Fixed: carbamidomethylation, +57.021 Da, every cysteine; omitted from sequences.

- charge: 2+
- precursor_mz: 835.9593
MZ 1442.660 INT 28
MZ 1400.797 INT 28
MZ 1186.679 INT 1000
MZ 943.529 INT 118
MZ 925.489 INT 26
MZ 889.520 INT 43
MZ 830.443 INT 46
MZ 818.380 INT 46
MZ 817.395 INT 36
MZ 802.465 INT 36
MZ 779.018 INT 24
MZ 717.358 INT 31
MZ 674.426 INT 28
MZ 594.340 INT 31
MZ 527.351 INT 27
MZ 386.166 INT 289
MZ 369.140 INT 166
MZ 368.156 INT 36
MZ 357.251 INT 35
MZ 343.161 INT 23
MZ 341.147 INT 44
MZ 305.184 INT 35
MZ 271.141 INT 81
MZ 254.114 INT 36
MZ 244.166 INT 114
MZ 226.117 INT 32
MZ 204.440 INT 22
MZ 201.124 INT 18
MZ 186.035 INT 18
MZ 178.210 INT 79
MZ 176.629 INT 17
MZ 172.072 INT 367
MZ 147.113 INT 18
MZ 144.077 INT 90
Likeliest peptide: [+43.0058]-QVDVPSLSGAFGILPK [fair, 80%]
Measured neutral mass: 1669.904 Da
Labelled peaks: 144.077 -> a1, 147.113 -> y1, 172.072 -> b1, 201.124 -> SL internal, 244.166 -> y2, 254.114 -> b2-NH3, 271.141 -> b2, 357.251 -> y3, 368.156 -> b3-H2O, 369.140 -> b3-NH3, 386.166 -> b3, 527.351 -> y5, 674.426 -> y6, 889.520 -> y9, 1186.679 -> y12, 1400.797 -> y14

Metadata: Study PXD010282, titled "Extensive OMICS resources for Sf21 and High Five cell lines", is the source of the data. The study covers Spodoptera frugiperda and Trichoplusia ni. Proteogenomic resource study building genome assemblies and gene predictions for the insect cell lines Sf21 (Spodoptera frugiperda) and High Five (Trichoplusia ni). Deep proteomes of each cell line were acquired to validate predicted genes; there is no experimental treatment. Experimental condition: strain: High Five; material: cells; extract: tryptic peptides, high pH reversed-phase prefractionated; method: MaxQuant Andromeda peak list, HCD FTMS. The proteins had been digested by trypsin. These are deconvoluted peaks, so an ion of higher charge, the precursor included, can appear at its 1+ m/z.